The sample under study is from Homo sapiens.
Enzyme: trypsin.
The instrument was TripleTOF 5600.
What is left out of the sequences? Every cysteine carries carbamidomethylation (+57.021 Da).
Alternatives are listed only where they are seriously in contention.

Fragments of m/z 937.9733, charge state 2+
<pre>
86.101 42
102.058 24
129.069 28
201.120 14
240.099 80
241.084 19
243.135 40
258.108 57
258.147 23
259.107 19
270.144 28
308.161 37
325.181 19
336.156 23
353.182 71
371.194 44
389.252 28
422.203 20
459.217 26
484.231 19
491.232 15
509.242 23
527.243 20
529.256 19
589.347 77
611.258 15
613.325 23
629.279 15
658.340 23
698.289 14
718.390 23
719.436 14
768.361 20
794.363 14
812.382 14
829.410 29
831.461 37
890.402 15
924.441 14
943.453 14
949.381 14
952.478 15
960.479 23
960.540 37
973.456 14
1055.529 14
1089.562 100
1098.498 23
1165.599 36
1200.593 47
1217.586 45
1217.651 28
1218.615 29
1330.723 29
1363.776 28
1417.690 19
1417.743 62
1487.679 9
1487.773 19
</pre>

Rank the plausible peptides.
EQLSSLQEELESLLEK - confident

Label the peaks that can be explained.
b2-H2O 240.099
b2-NH3 241.084
EL internal 243.135
b2 258.108
y2-H2O 258.147
b3-H2O 353.182
b3 371.194
b5-H2O 527.243
y5 589.347
b6 658.340
y6 718.390
y8 960.540
y9 1089.562
y10-NH3 1200.593
y11 1330.723
y12 1417.743
y13-NH3 1487.773

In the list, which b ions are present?
b2, b3 and b6.

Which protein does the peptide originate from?
Transcription initiation factor TFIID subunit 7 (TAF7, Q15545), residues 334 to 349.

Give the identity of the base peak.
Ion y9 is the peak at m/z 1089.562: the last 9 residues (EELESLLEK), charge 1+.